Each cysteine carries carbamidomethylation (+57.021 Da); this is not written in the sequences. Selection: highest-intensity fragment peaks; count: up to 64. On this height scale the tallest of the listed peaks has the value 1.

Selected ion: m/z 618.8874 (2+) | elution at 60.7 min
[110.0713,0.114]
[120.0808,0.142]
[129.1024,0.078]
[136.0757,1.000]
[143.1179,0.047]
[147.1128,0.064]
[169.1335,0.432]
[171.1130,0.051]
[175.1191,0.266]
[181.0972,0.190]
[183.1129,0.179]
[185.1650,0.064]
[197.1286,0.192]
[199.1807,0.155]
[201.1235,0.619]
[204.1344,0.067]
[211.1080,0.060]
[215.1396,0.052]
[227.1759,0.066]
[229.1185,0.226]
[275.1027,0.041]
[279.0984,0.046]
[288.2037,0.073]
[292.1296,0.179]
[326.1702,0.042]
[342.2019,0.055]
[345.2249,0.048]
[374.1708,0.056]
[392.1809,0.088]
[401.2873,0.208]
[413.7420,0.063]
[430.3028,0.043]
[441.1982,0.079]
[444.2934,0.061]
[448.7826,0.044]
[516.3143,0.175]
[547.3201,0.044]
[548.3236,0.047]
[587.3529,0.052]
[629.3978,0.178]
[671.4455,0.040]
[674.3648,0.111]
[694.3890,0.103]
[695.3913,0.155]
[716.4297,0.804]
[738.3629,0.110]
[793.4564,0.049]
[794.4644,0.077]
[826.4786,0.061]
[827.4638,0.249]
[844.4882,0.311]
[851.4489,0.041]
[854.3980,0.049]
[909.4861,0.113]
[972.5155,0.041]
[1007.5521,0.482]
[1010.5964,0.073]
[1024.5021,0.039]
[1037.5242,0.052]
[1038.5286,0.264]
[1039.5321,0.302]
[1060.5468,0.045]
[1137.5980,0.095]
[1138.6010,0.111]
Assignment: LLGGPQAGIIIGK [0.90]
Elemental formula: C57H101N15O15 | Theoretical neutral mass: 1235.7602 Da | Mass error: +0.1 ppm | Cleavages seen: 7 of 12 | Species: Dehalobacter restrictus
Peak identities:
[110.0713,0.114] (unassigned)
[120.0808,0.142] (unassigned)
[129.1024,0.078] (y1-H2O)
[136.0757,1.000] (unassigned)
[143.1179,0.047] (unassigned)
[147.1128,0.064] (y1)
[169.1335,0.432] (unassigned)
[171.1130,0.051] (unassigned)
[175.1191,0.266] (unassigned)
[181.0972,0.190] (unassigned)
[183.1129,0.179] (unassigned)
[185.1650,0.064] (unassigned)
[197.1286,0.192] (unassigned)
[199.1807,0.155] (a2)
[201.1235,0.619] (unassigned)
[204.1344,0.067] (y2)
[211.1080,0.060] (unassigned)
[215.1396,0.052] (unassigned)
[227.1759,0.066] (b2)
[229.1185,0.226] (unassigned)
[275.1027,0.041] (unassigned)
[279.0984,0.046] (unassigned)
[288.2037,0.073] (unassigned)
[292.1296,0.179] (unassigned)
[326.1702,0.042] (unassigned)
[342.2019,0.055] (unassigned)
[345.2249,0.048] (unassigned)
[374.1708,0.056] (unassigned)
[392.1809,0.088] (unassigned)
[401.2873,0.208] (unassigned)
[413.7420,0.063] (unassigned)
[430.3028,0.043] (y4)
[441.1982,0.079] (unassigned)
[444.2934,0.061] (unassigned)
[448.7826,0.044] (y9++)
[516.3143,0.175] (unassigned)
[547.3201,0.044] (unassigned)
[548.3236,0.047] (b6-H2O)
[587.3529,0.052] (unassigned)
[629.3978,0.178] (unassigned)
[671.4455,0.040] (y7)
[674.3648,0.111] (unassigned)
[694.3890,0.103] (b8)
[695.3913,0.155] (unassigned)
[716.4297,0.804] (unassigned)
[738.3629,0.110] (unassigned)
[793.4564,0.049] (unassigned)
[794.4644,0.077] (unassigned)
[826.4786,0.061] (unassigned)
[827.4638,0.249] (unassigned)
[844.4882,0.311] (unassigned)
[851.4489,0.041] (unassigned)
[854.3980,0.049] (unassigned)
[909.4861,0.113] (unassigned)
[972.5155,0.041] (unassigned)
[1007.5521,0.482] (unassigned)
[1010.5964,0.073] (y11)
[1024.5021,0.039] (unassigned)
[1037.5242,0.052] (unassigned)
[1038.5286,0.264] (unassigned)
[1039.5321,0.302] (unassigned)
[1060.5468,0.045] (unassigned)
[1137.5980,0.095] (unassigned)
[1138.6010,0.111] (unassigned)

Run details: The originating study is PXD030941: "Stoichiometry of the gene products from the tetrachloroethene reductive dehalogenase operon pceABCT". Taxonomy: Dehalobacter restrictus. Proteins were digested with trypsin. Fragmentation was carried out by HCD, with Orbitrap Exploris 480 as the instrument.